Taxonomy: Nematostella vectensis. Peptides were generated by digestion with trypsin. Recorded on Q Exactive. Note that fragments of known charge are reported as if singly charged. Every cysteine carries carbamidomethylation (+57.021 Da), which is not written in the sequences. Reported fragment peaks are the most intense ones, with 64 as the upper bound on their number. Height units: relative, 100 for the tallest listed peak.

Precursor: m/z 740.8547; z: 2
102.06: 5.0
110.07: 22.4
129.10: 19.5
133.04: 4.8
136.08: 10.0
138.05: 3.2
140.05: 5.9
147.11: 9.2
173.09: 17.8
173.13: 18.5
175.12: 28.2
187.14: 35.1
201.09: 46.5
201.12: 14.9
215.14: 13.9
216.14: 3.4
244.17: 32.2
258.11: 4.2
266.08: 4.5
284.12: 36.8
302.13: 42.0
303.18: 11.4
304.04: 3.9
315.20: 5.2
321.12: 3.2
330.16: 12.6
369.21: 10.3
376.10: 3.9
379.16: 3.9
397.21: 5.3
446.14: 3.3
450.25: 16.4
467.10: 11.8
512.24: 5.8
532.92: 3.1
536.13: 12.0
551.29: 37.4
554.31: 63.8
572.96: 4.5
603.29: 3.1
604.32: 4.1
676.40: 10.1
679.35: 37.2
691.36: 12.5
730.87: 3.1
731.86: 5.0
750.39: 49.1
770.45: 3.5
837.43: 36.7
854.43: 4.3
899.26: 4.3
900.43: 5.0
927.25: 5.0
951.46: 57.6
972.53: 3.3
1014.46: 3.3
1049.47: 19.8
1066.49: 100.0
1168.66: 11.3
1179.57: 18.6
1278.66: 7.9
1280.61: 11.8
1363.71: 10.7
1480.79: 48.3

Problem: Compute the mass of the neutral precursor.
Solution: Result 1479.695 Da; calc: (m/z − 1.00728) × 2.

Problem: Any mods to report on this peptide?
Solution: Negative.

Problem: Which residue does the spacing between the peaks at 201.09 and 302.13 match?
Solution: The gap is 101.04, which matches threonine (T), residue mass 101.05.

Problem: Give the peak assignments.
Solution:
175.12 → y_1
303.18 → y_2
450.25 → y_3
551.29 → y_4
679.35 → y_5
750.39 → y_6
837.43 → y_7
951.46 → y_8
1066.49 → y_9
1179.57 → y_10
201.09 → b_2
302.13 → b_3
1049.47 → y_9-NH3
284.12 → b_3-H2O
397.21 → b_4-H2O
512.24 → b_5-H2O
173.09 → a_2
187.14 → int TL-CO
215.14 → int TL
330.16 → int TLD
102.06 → immonium E

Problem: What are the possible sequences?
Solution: AETLDNSAQTFQR
P(correct): 99%
Also possible: -